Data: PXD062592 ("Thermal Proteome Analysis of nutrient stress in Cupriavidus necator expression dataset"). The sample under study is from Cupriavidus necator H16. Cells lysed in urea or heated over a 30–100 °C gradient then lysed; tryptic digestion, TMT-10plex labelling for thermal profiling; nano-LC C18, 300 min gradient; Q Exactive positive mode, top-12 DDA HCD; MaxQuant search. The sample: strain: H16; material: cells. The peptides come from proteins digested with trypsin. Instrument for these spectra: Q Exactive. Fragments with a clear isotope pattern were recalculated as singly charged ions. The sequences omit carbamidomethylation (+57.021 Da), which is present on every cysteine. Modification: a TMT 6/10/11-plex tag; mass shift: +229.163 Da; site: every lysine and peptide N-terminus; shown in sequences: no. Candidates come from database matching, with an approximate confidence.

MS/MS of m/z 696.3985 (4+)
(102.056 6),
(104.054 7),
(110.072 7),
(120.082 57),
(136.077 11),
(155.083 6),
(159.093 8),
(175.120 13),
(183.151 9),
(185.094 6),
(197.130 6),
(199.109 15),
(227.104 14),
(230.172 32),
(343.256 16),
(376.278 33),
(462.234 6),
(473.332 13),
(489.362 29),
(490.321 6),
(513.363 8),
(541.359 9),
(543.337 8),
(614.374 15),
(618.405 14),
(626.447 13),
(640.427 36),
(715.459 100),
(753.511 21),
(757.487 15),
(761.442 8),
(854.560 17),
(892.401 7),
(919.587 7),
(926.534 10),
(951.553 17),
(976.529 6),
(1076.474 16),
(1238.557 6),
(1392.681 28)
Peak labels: E immonium at 102.056; F immonium at 120.082; int. GP at 155.083; int. VP at 197.130; int. PT at 199.109; int. PE at 227.104; tag ion at 230.172; b1 at 343.256; y1 at 376.278; y2 at 489.362; a3 at 513.363; b3 at 541.359; y3 at 618.405; b4 at 640.427; y4 at 715.459; b5 at 753.511; b6 at 854.560
Leading candidate: LPTVLTTSFEDGPNGPLVPELK
Probability correct: 0.90
PTMs: only the fixed ones
Monoisotopic mass: 2781.5570 Da
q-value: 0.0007
Order not shown by the fragments: P2-T3, T7-V18